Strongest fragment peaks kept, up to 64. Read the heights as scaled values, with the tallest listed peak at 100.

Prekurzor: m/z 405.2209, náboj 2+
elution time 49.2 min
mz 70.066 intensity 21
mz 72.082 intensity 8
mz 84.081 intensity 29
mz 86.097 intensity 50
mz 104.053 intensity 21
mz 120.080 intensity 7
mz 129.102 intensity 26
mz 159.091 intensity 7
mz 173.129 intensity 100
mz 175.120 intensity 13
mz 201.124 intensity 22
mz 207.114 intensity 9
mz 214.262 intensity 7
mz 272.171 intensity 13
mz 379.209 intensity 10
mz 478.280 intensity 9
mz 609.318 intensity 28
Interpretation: SLMVGFR
How sure: very strong, 99%
Calculated monoisotopic mass: 808.4265 Da | Matched intensity: 71% | Bond coverage: 4 of 6 | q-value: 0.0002 | Source protein: NAD(+) diphosphatase (nudC, A0AAD3X5R6) | Protein positions: 229-235 | Precursor neutral mass: 808.427 Da | Residues whose order the peaks leave open: S1-L2, G5-F6
Assignments: 175.120 -> y1 | 379.209 -> y3 | 478.280 -> y4 | 609.318 -> y5 | 201.124 -> b2 | 173.129 -> a2 | 72.082 -> immonium V | 86.097 -> immonium L/I | 104.053 -> immonium M | 120.080 -> immonium F

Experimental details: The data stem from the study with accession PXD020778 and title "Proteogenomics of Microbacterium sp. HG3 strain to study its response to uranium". Organism(s): Microbacterium sp. Conditions of this sample: strain: HG3. The sample was digested using trypsin. The peptides were measured on Q Exactive HF.